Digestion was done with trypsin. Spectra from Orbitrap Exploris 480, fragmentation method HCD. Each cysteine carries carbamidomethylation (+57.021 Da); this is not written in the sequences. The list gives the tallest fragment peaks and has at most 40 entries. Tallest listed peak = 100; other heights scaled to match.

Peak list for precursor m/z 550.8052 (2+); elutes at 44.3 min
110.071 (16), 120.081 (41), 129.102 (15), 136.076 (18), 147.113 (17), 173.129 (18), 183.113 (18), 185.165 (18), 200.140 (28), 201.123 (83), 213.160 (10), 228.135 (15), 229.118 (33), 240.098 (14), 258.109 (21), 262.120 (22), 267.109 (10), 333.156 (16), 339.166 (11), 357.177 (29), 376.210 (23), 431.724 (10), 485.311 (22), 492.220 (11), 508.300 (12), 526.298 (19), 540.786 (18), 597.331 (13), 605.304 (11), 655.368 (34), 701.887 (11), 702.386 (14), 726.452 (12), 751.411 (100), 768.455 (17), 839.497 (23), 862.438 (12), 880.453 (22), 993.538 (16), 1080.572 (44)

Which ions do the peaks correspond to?
y4 at 508.300, y5 +F at 655.368, y6 +L at 768.455, y7 +A at 839.497, b2 +FN at 262.120, b3 +A at 333.156, H immonium at 110.071, F immonium at 120.081

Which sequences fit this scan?
#1 FNALFVRPH (almost certain)